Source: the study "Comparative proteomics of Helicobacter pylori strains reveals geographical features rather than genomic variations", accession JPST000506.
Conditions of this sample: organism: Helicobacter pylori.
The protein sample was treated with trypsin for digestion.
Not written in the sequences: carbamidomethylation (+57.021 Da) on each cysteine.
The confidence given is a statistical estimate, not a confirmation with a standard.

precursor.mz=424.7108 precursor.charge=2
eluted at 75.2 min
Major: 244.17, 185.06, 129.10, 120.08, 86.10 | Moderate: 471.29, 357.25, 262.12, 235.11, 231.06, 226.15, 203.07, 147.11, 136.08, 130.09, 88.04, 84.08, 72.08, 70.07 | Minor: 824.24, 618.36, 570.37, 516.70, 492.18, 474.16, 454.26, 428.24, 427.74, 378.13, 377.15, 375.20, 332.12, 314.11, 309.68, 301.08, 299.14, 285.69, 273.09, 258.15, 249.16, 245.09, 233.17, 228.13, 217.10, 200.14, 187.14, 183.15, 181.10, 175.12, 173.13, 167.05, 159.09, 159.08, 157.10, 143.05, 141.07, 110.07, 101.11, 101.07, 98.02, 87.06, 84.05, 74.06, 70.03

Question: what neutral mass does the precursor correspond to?
That works out to 847.407 Da: (m/z − 1.00728) × 2.

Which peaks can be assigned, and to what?
- y1, 147.11
- y2, 244.17
- y3, 357.25
- y4, 471.29
- y5, 618.36
- y5^2, 309.68
- b2, 231.06
- b3, 378.13
- b4, 492.18
- y1-18, 129.10
- y1-17, 130.09
- y2-18, 226.15
- y4-17, 454.26
- b4-18, 474.16
- a1, 88.04
- a2, 203.07
- internal NL-28, 200.14
- internal NL, 228.13
- internal FN, 262.12
- internal FNL, 375.20
- internal DFN, 377.15
- Imm-P, 70.07
- Imm-K-17, 84.08
- Imm-L/I, 86.10
- Imm-N, 87.06
- Imm-K, 101.11
- Imm-F, 120.08

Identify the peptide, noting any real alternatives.
DDFNLPK - firm, 99%

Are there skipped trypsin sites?
None were missed.